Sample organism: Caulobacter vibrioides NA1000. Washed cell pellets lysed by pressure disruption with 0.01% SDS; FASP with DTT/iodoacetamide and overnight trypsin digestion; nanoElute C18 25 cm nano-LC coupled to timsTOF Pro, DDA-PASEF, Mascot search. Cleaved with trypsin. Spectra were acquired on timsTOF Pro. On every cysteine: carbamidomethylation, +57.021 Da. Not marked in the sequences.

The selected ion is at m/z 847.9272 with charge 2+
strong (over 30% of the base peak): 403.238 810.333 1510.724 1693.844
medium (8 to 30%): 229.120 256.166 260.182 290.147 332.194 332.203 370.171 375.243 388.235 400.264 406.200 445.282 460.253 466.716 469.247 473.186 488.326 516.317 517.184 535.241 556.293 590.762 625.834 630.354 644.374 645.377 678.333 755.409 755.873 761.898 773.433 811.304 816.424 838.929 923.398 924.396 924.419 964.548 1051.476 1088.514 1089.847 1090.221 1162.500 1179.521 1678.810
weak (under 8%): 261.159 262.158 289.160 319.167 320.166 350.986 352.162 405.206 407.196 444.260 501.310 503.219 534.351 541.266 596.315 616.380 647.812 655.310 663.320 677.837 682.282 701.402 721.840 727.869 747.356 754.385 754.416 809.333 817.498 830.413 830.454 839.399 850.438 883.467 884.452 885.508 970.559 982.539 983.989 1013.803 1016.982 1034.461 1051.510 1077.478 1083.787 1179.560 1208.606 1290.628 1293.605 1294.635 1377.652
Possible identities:
#1 LAAFLQQLEM[Oxidation]ESNGK (0.99)
Modifications: oxidation on M10; Chemical formula: C73H119N19O25S; Mass error: +3.1 ppm; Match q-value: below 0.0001; Neutral mass: 1693.840 Da; Residues the ladder does not order: L1-A2, E9-E11, N13-K15
Ion assignments: 256.166 = b3, 290.147 = internal-AAF, 332.194 = internal-AFL, 403.238 = b4, 405.206 = y4, 460.253 = internal-AFLQ, 516.317 = b5, 616.380 = a6, 644.374 = b6, 747.356 = y13-17^2, 754.416 = b7-18, 755.409 = b7-17, 755.873 = y13^2, 810.333 = y7, 838.929 = parent-18^2, 839.399 = parent-17^2, 885.508 = b8, 923.398 = y8, 1034.461 = y9-17, 1051.476 = y9, 1162.500 = y10-17, 1179.521 = y10, 1290.628 = b11, 1377.652 = b12, 1510.724 = y13